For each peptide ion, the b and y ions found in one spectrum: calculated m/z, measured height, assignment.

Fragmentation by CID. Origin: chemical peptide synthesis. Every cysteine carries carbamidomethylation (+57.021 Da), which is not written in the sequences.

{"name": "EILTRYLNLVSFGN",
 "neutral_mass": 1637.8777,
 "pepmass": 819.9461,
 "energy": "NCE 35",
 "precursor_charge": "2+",
 "peakList": [[337.151, 60, "y3"], [424.183, 300, "y4"], [523.251, 140, "y5"], [558.824, 20, "b9++"], [608.358, 40, "b10++"], [613.367, 30, "b5"], [636.335, 80, "y6"], [651.874, 30, "b11++"], [698.883, 30, "y12++"], [725.409, 30, "b12++"], [750.378, 140, "y7"], [753.919, 90, "b13++"], [776.430, 30, "b6"], [863.462, 20, "y8"], [889.514, 250, "b7"], [1003.557, 140, "b8"], [1026.526, 30, "y9"], [1116.641, 320, "b9"], [1182.627, 10, "y10"], [1215.710, 1000, "b10"], [1283.674, 20, "y11"], [1302.742, 150, "b11"], [1449.810, 30, "b12"]]}

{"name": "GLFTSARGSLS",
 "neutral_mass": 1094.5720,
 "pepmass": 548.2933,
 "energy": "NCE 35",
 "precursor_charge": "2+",
 "peakList": [[171.113, 40, "b2"], [219.134, 160, "y2"], [306.166, 60, "y3"], [318.181, 140, "b3"], [339.182, 20, "y7++"], [363.187, 70, "y4"], [389.706, 20, "y8++"], [395.714, 40, "b8++"], [419.229, 260, "b4"], [439.230, 190, "b9++"], [463.241, 580, "y9++"], [495.772, 1000, "b10++"], [506.261, 80, "b5"], [519.289, 270, "y5"], [577.298, 50, "b6"], [590.326, 370, "y6"], [677.358, 660, "y7"], [733.399, 200, "b7"], [778.405, 400, "y8"], [790.421, 80, "b8"], [877.453, 320, "b9"], [925.474, 100, "y9"], [990.537, 70, "b10"]]}

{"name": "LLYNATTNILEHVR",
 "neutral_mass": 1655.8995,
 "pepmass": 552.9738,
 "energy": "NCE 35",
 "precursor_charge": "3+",
 "peakList": [[227.175, 60, "b2"], [541.801, 60, "y9++"], [577.320, 40, "y10++"], [634.341, 60, "y11++"], [715.873, 1000, "y12++"], [772.415, 70, "y13++"]]}

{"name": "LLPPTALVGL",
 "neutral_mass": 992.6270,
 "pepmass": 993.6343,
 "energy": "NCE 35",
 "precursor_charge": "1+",
 "peakList": [[593.366, 40, "b6"], [706.450, 80, "b7"], [767.466, 1000, "y8"], [805.518, 340, "b8"], [862.540, 90, "b9"]]}

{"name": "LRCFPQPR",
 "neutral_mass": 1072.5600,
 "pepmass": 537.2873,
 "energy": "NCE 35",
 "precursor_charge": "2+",
 "peakList": [[175.119, 120, "y1"], [249.145, 10, "y4++"], [270.192, 200, "b2"], [272.172, 210, "y2"], [289.149, 20, "b4++"], [337.676, 40, "b5++"], [400.230, 80, "y3"], [401.705, 70, "b6++"], [402.695, 120, "y6++"], [430.223, 170, "b3"], [450.231, 90, "b7++"], [480.745, 450, "y7++"], [497.283, 840, "y4"], [577.292, 340, "b4"], [644.352, 580, "y5"], [674.344, 110, "b5"], [802.403, 1000, "b6"], [804.382, 990, "y6"], [899.456, 140, "b7"]]}

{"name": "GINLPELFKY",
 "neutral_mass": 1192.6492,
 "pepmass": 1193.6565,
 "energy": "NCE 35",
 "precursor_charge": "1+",
 "peakList": [[398.240, 50, "b4"], [457.245, 50, "y3"], [495.293, 20, "b5"], [570.329, 110, "y4"], [624.335, 130, "b6"], [737.419, 370, "b7"], [796.424, 1000, "y6"], [884.488, 810, "b8"], [909.508, 180, "y7"], [1012.583, 90, "b9"], [1023.551, 230, "y8"]]}

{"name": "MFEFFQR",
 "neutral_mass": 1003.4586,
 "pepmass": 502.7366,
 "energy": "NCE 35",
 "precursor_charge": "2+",
 "peakList": [[175.119, 50, "y1"], [279.116, 330, "b2"], [303.178, 70, "y2"], [408.159, 200, "b3"], [437.216, 70, "y6++"], [450.246, 180, "y3"], [555.227, 80, "b4"], [597.314, 410, "y4"], [702.296, 30, "b5"], [726.357, 1000, "y5"], [830.354, 50, "b6"], [873.425, 230, "y6"]]}

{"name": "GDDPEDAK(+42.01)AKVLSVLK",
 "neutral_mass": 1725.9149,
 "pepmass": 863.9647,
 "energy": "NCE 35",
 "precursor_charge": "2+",
 "peakList": [[260.197, 20, "y2"], [359.265, 20, "y3"], [446.297, 50, "y4"], [514.178, 20, "b5"], [549.866, 50, "y10++"], [559.381, 60, "y5"], [607.379, 70, "y11++"], [629.205, 50, "b6"], [641.320, 30, "b12++"], [658.450, 70, "y6"], [671.901, 20, "y12++"], [684.836, 20, "b13++"], [700.242, 40, "b7"], [720.427, 1000, "y13++"], [734.370, 20, "b14++"], [777.940, 350, "y14++"], [786.545, 70, "y7"], [790.912, 20, "b15++"], [835.454, 40, "y15++"], [857.582, 50, "y8"], [870.348, 20, "b8"], [941.385, 50, "b9"], [1027.687, 100, "y9"], [1069.480, 20, "b10"], [1098.724, 180, "y10"], [1168.548, 50, "b11"], [1213.751, 60, "y11"], [1281.632, 60, "b12"], [1342.794, 10, "y12"], [1368.664, 20, "b13"], [1467.733, 50, "b14"], [1580.817, 30, "b15"]]}

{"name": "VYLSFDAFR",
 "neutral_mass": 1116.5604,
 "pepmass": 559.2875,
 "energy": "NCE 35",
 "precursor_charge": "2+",
 "peakList": [[175.119, 30, "y1"], [254.629, 30, "y4++"], [263.139, 520, "b2"], [322.187, 80, "y2"], [371.680, 10, "y6++"], [376.223, 250, "b3"], [393.224, 60, "y3"], [428.222, 300, "y7++"], [463.255, 260, "b4"], [508.251, 320, "y4"], [509.753, 290, "y8++"], [610.324, 190, "b5"], [655.320, 300, "y5"], [725.350, 60, "b6"], [742.352, 610, "y6"], [796.388, 20, "b7"], [855.436, 1000, "y7"], [943.456, 40, "b8"], [1018.499, 70, "y8"]]}

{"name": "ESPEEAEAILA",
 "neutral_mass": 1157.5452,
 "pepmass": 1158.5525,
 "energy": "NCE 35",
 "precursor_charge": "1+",
 "peakList": [[643.257, 30, "b6"], [772.300, 40, "b7"], [843.337, 180, "b8"], [942.478, 40, "y9"], [956.421, 1000, "b9"], [1069.505, 990, "b10"]]}